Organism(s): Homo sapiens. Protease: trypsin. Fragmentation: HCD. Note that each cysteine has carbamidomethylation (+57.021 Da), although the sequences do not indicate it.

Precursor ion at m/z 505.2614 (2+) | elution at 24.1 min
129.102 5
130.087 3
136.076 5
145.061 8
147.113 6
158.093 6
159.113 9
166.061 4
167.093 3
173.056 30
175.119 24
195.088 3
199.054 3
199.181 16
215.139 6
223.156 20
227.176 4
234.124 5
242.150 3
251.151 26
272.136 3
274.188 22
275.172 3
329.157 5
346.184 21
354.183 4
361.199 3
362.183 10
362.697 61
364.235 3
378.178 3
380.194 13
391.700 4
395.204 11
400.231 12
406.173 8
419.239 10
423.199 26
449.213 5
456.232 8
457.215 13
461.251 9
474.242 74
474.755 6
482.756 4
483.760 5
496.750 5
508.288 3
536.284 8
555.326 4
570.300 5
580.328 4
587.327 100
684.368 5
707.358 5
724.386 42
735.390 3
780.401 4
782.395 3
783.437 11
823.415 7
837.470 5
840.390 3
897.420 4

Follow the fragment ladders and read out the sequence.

Precursor m/z 505.2614 at 2+ works out to 1008.508 Da neutral mass.

y ions: C-terminus first, starting mass water plus a proton (19.018):
y1 175.119: +156.101 = R
y3 346.184: +171.065 = a gap that could be G + N
y4 474.242: +128.058 = Q
y5 587.327: +113.085 = L/I
y6 724.386: +137.059 = H
y7 837.470: +113.084 = L/I
MH+ - last y ion: 172.05 = a gap that could be D + G

b ions read from the N-terminal end; the starting point is a proton (1.007):
b 173.056: +172.049 = a gap that could be D + G
b 423.199: +250.143 = a gap that could be H + L/I
b 536.284: +113.085 = L/I

These steps get as far as <172.049>LHLQ<171.065>R, leaving the gaps open. L stands for leucine or isoleucine, which have the same mass.

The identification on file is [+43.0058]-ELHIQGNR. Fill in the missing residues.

[+43.0058]-E accounts for the 172.049 gap (calc. 172.048).
GN accounts for the 171.065 gap (calc. 171.064).
Total: 1008.510 Da calculated, 1008.508 Da from the precursor.

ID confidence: 0.99
Peak labels:
y(5) 587.327
y(4) 474.242
y(6)++ 362.697
y(6) 724.386
b(1) 173.056
internal-LH 251.151
b(3) 423.199
y(1) 175.119
y(3) 346.184
internal-LH-CO 223.156
y(4)-NH3 457.215
a(3) 395.204
y(7)++ 419.239
y(4)-H2O 456.232
b(4) 536.284
a(1) 145.061
y(1)-NH3 158.093
y(7) 837.470
precursor-NH3++ 496.750
y(6)-NH3 707.358
y(5)-NH3 570.300
y(3)-NH3 329.157
y(6)-NH3++ 354.183
internal-LHI 364.235
a(4) 508.288
y(2)-NH3 272.136
internal-IQ 242.150